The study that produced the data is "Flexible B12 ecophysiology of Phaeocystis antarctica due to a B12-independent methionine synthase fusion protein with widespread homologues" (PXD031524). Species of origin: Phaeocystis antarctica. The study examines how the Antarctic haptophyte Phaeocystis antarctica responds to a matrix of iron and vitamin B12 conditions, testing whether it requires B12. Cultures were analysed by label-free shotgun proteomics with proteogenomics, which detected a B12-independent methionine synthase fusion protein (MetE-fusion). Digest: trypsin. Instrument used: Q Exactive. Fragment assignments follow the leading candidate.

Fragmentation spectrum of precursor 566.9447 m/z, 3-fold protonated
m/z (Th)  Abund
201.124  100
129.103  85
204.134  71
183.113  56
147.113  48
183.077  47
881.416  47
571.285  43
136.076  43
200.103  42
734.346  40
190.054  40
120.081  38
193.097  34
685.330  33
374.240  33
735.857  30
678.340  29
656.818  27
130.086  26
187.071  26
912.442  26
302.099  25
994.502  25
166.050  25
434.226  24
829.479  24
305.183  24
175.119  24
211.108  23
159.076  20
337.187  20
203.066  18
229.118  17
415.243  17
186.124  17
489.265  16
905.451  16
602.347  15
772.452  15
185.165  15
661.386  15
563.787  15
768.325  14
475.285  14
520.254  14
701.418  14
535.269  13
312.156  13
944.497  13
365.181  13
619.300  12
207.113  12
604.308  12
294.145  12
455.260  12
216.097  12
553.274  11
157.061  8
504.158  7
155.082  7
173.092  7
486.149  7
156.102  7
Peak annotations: 147.113 y1; 204.134 y2; 374.240 y4; 489.265 y5; 602.347 y6; 701.418 y7; 772.452 y8; 455.260 y9++; 563.787 y11++; 656.818 y13++; 685.330 y14++; 735.857 y15++; 229.118 b2; 129.103 y1-H2O; 130.086 y1-NH3; 186.124 y2-H2O; 619.300 y12-H2O++; 211.108 b2-H2O; 312.156 b3-H2O; 201.124 a2; 216.097 internal TGG
Sequences that fit: {"EVTGGEGC[Carbamidomethyl]HAVIDGIGK": 0.99}
Chemical formula: C70H115N21O26S | Calculated mass: 1697.8043 Da | Backbone bonds with an ion: 12 of 16 | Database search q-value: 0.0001 | Residues the ladder does not order: E1-V2, G5-E6, G7-C8, G14-I15